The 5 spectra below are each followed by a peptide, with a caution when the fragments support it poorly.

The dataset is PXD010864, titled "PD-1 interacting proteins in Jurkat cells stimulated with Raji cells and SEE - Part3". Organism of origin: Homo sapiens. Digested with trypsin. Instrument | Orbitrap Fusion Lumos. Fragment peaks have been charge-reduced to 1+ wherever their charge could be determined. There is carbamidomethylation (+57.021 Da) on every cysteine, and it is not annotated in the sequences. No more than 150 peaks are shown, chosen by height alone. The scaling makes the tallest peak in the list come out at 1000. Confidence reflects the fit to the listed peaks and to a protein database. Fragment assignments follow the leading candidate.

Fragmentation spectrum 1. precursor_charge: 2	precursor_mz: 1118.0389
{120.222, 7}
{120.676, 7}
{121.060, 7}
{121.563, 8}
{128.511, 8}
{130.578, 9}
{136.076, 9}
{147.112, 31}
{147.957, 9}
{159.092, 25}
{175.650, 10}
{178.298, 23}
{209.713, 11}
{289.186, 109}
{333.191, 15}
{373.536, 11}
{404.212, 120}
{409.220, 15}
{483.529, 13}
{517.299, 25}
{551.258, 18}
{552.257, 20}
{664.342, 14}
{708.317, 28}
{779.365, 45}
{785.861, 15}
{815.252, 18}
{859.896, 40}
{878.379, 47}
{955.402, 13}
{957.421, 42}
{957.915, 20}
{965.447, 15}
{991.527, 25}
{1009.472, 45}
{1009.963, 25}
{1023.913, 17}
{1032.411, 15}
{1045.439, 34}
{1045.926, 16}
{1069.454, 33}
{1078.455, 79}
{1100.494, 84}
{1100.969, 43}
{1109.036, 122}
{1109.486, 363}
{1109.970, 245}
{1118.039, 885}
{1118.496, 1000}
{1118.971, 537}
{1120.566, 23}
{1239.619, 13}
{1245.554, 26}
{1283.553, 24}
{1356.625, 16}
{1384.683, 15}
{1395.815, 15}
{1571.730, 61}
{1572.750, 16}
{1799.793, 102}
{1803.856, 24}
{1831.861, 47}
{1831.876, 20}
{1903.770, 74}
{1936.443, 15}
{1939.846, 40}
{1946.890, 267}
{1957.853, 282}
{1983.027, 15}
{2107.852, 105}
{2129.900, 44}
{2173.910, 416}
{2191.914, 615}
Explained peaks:
  147.112 y1 +K
  289.186 y3 +AA
  1571.730 y14
  551.258 b5
  664.342 b6 +I
  779.365 b7 +D
  991.527 b9 +VL
  1120.566 b10 +E
  1946.890 b17
  1009.472 b18^2 +A
  965.447 b17-NH3^2
  1109.036 prec-H2O^2
  1118.039 prec^2
Top hit: LGEHNIDVLEGNEQFINAAK and an aluminium ion in place of three protons (+23.958 Da), position not fixed by the fragments
P(correct): 30%
Also possible: none in contention

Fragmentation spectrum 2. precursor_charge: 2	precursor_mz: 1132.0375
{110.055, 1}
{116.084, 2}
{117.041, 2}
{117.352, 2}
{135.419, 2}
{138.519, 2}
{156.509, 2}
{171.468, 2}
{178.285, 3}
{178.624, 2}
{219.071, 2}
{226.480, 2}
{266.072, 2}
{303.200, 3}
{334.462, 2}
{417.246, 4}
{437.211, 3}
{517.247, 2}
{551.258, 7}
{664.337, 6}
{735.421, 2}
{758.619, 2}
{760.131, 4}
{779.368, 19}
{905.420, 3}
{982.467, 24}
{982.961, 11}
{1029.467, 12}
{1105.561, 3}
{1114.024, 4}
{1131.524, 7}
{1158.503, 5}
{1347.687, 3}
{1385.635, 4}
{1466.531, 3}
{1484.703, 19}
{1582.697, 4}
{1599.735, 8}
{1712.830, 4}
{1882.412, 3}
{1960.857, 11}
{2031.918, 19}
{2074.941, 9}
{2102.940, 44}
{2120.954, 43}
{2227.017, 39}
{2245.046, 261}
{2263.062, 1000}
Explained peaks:
  1599.735 y14
  1712.830 y15 +I
  982.467 y17^2 +HN
  437.211 b4
  551.258 b5 +N
  664.337 b6 +I
  905.420 y16-NH3^2
  2074.941 y18-H2O
  1582.697 b14-H2O
  2263.062 prec
  982.961 y17^2+i
Top hit: LGEHNIEVLEGNEQFINAAK, carrying a calcium ion in place of two protons (+37.947 Da) at an undetermined site
P(correct): 40%
Also possible: none in contention

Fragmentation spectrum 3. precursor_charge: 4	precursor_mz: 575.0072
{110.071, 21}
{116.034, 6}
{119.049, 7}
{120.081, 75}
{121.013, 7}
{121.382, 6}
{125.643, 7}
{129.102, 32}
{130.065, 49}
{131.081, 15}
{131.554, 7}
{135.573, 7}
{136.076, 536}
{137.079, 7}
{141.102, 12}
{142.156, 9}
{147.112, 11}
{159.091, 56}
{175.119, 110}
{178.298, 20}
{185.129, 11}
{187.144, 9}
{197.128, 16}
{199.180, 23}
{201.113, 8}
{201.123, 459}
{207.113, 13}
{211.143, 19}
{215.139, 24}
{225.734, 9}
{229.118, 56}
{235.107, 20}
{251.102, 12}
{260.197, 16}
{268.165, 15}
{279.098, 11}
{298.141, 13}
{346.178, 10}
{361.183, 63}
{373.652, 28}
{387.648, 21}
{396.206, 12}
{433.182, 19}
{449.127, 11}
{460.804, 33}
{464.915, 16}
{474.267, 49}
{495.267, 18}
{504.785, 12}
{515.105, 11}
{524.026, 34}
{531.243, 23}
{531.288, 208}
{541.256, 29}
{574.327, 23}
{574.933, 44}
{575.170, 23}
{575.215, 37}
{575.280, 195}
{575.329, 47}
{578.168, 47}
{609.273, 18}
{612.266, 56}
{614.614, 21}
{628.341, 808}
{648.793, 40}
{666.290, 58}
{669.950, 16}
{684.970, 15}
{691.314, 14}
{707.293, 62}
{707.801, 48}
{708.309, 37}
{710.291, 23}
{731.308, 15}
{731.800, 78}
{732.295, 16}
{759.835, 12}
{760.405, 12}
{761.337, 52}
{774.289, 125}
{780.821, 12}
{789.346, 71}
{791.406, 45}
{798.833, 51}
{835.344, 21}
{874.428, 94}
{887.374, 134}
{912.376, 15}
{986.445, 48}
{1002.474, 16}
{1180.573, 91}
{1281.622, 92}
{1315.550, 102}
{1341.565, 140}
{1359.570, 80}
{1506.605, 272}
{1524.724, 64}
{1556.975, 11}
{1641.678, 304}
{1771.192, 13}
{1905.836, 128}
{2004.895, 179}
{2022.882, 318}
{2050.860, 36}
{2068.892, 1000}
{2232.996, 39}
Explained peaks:
  175.119 y1 +R
  361.183 y3 +AD
  474.267 y4 +I
  531.288 y5 +G
  628.341 y6 +P
  791.406 y7 +Y
  396.206 y7^2
  1905.836 y18
  2068.892 y19 +Y
  229.118 b2 +DL
  1359.570 b13
  1506.605 b14 +M(+15.99)
  612.266 y12-NH3^2
  2004.895 y19-CH4SO
  1341.565 b13-H2O
  201.123 a2
  185.129 internal-IA
  207.113 internal-YA-CO
  235.107 internal-YA
  268.165 internal-PGI
  136.076 imm. Y
  137.079 imm. Y+i
Top hit: DLYANT(+79.97)VLSGGSTM(+15.99)YPGIADR
P(correct): 30%
Also possible: DLY(+79.97)ANTVLSGGSTM(+15.99)YPGIADR (20%); DLYANTVLS(+79.97)GGSTM(+15.99)YPGIADR (20%); DLYANTVLSGGS(+79.97)TM(+15.99)YPGIADR (5%)

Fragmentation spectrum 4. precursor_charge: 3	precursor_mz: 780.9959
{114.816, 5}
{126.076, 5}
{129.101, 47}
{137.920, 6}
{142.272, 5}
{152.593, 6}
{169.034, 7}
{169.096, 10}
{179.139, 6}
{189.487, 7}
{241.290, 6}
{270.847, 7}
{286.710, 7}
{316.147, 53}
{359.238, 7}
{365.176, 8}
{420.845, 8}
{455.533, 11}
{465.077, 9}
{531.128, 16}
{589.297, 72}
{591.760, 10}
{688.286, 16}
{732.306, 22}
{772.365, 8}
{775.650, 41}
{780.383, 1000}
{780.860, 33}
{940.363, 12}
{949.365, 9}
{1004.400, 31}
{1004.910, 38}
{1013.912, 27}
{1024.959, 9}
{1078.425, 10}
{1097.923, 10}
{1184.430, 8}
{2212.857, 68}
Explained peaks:
  316.147 y3 +PAE
  1078.425 y22^2
  2212.857 y23 +G
  688.286 b8
  949.365 b20^2
  1097.923 y23-H2O^2
  169.096 b2-NH3
  940.363 b20-H2O^2
  1004.400 b21-H2O^2
  1004.910 b21-H2O^2+i
Top hit: KGAGDGSDEEVDGKADGAEAKPAE with a calcium ion in place of two protons (+37.947 Da) (unlocalised)
P(correct): 40%
Also possible: none in contention

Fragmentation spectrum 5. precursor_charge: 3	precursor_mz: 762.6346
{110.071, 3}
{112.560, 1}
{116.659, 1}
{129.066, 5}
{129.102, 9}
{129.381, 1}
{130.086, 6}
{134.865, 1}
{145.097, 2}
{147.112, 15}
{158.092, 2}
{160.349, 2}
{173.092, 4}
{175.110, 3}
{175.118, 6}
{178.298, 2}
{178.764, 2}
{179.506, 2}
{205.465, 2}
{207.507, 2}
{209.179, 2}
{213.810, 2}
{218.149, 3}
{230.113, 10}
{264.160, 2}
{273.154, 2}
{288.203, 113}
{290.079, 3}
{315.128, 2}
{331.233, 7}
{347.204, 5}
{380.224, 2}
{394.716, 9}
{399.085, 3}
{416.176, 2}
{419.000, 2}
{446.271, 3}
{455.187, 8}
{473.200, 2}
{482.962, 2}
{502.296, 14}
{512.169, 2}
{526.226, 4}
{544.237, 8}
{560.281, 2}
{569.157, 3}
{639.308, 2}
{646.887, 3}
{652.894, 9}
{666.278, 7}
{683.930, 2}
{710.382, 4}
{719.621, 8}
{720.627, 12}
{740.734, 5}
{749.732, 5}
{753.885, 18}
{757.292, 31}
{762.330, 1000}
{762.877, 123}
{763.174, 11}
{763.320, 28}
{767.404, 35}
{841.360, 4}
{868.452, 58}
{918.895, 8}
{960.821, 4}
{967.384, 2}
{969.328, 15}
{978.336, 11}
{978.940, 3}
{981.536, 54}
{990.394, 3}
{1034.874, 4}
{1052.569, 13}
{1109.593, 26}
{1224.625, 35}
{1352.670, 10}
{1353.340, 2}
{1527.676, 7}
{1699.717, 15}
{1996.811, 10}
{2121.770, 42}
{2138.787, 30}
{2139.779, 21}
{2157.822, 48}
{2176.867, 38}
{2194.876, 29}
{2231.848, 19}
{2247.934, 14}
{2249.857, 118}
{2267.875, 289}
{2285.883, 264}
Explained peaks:
  147.112 y1 +K
  218.149 y2 +A
  331.233 y3 +L
  394.716 y7^2
  1699.717 y15
  918.895 y16^2 +H
  1996.811 y17 +C
  666.278 y17^3
  719.621 y18^3 +C
  290.079 b2 +EC
  399.085 b6^2
  512.169 b8^2 +LL
  749.732 b12^2
  978.336 b16^2
  1034.874 b17^2 +L
  129.102 y1-H2O
  130.086 y1-NH3
  841.360 y15-H2O^2
  990.394 y17-NH3^2
  569.157 b4-H2O
  740.734 b12-H2O^2
  969.328 b16-H2O^2
  2121.770 b18-H2O
  2285.883 prec
  110.071 imm. H
Top hit: ECCHGDLLECADDRADLAK plus a calcium ion in place of two protons (+37.947 Da), site not determined
P(correct): 40%
Also possible: none in contention